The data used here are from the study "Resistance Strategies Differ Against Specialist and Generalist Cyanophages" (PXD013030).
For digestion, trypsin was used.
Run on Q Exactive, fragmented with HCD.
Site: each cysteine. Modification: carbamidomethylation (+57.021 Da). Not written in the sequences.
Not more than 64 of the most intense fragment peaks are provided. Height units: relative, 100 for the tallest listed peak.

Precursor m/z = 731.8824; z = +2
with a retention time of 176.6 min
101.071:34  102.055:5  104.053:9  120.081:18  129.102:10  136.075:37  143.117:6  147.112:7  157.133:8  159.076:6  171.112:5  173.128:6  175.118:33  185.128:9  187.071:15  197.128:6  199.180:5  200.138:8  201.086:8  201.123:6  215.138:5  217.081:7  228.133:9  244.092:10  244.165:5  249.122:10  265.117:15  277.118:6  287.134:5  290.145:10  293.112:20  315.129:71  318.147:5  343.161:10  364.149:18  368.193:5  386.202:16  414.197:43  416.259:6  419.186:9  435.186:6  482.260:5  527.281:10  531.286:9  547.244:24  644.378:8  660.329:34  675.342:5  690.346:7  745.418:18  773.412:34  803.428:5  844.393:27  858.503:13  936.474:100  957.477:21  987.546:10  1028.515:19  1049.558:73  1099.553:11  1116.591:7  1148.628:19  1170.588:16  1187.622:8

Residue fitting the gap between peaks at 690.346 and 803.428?
Taking the difference yields 113.082, in agreement with leucine or isoleucine (L/I), residue mass 113.084.

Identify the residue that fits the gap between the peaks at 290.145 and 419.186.
gap=129.041; residue=glutamate (E); residue mass=129.043

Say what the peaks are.
175.12 is y1+ | 290.15 is y2+ | 419.19 is y3+ | 547.24 is y4+ | 660.33 is y5+ | 773.41 is y6+ | 936.47 is y7+ | 1049.56 is y8+ | 1148.63 is y9+ | 187.07 is b2+ | 315.13 is b3+ | 414.20 is b4+ | 527.28 is b5+ | 690.35 is b6+ | 803.43 is b7+ | 159.08 is a2+ | 287.13 is a3+ | 386.20 is a4+ | 200.14 is internal QV-CO | 228.13 is internal QV | 244.09 is internal DQ | 343.16 is internal DQV | 101.07 is imm(Q) | 102.06 is imm(E) | 136.08 is imm(Y)

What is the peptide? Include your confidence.
ADQVIYLLQEDR (prob. 99%)

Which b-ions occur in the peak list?
b2, b3, b4, b5, b6 and b7.

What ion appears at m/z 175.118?
Peak at m/z 175.118, assigned y1+: the last residue (R), charge 1+.

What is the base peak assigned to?
It is y7+ at m/z 936.474: the last 7 residues (YLLQEDR), charge 1+.

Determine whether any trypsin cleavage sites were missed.
No.